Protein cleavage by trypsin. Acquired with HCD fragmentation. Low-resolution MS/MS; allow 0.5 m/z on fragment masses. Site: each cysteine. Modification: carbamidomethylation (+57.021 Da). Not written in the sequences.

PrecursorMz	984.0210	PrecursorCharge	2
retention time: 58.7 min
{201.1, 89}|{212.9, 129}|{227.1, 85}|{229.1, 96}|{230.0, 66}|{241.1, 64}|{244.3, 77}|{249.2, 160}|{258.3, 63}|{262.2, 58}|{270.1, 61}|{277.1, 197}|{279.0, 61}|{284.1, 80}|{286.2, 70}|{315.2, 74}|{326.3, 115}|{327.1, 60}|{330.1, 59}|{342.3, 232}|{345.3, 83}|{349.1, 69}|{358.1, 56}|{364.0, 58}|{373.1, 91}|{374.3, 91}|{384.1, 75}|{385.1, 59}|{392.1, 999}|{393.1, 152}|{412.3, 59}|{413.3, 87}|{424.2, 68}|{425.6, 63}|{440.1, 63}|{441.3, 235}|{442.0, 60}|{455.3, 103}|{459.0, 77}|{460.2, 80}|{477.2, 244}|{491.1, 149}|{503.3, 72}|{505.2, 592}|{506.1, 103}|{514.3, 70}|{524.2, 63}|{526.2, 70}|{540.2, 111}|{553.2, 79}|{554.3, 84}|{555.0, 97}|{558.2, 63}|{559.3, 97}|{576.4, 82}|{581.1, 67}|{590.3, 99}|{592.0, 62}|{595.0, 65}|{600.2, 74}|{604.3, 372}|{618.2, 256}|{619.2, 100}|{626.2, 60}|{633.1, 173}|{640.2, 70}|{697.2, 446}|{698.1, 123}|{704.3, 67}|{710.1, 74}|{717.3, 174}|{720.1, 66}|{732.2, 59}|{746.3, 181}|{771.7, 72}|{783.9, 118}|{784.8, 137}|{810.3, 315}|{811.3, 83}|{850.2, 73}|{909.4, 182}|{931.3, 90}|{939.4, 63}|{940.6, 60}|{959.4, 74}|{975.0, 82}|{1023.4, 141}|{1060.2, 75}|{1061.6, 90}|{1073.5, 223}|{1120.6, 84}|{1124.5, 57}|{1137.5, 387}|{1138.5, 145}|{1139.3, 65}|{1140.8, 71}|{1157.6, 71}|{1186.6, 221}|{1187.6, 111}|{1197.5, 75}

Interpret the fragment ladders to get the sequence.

The neutral mass of the precursor (m/z 984.0210, 2+) is 1966.027 Da.

From the C-terminus, the y series, with water plus one proton (19.018) as its origin:
y2 262.2: +243.2 = a gap consistent with D + K/Q, or E + N, or G + W, or R + S
y3 349.1: +86.9 = S
y ion 640.2: +291.1 = a gap consistent with C(+57.02) + M, or K/Q + Y
y ion 697.2: +57.0 = G
y ion 810.3: +113.1 = L/I
y ion 909.4: +99.1 = V
y ion 1023.4: +114.0 = N
y ion 1137.5: +114.1 = N
From the final y ion to the whole peptide (MH+): 829.5 = an unresolved gap

From the N-terminus, the b series, with one proton (1.007) as its origin:
b2 277.1: +276.1 = a gap consistent with E + F, or E + M(+15.99), or L/I + Y
b3 392.1: +115.0 = D
b4 505.2: +113.1 = L/I
b5 618.2: +113.0 = L/I
b6 717.3: +99.1 = V
b ion 1157.6: +440.3 = an unresolved gap

Joining the ladders at b 717.3 and y 1137.5: 113.2 = L/I

Combined: <gap 276.1>DLLVLNNVLG<gap 291.1>S<gap 243.2>. These steps give only the mass of each gap. Any L could be I.

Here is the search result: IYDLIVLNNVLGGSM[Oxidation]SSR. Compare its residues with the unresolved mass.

276.1 = IY (calculated 276.147)
291.1 = GSM[Oxidation] (calculated 291.089)
243.2 = SR (calculated 243.133)
The peptide's calculated mass is 1966.019 Da.

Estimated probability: 0.99
Assignments:
a2 249.2
y2 262.2
b2 277.1
y3 349.1
a3 364.0
b3 392.1
b3 isotope 393.1
y9^2 455.3
a4 477.2
b4 505.2
b4 isotope 506.1
a5 590.3
b5-18 600.2
b5 618.2
b5 isotope 619.2
y6 640.2
y7 697.2
y7 isotope 698.1
b6 717.3
y8 810.3
y8 isotope 811.3
y9 909.4
prec-18^2 975.0
y10 1023.4
y11 1137.5
y11 isotope 1138.5
b10 1157.6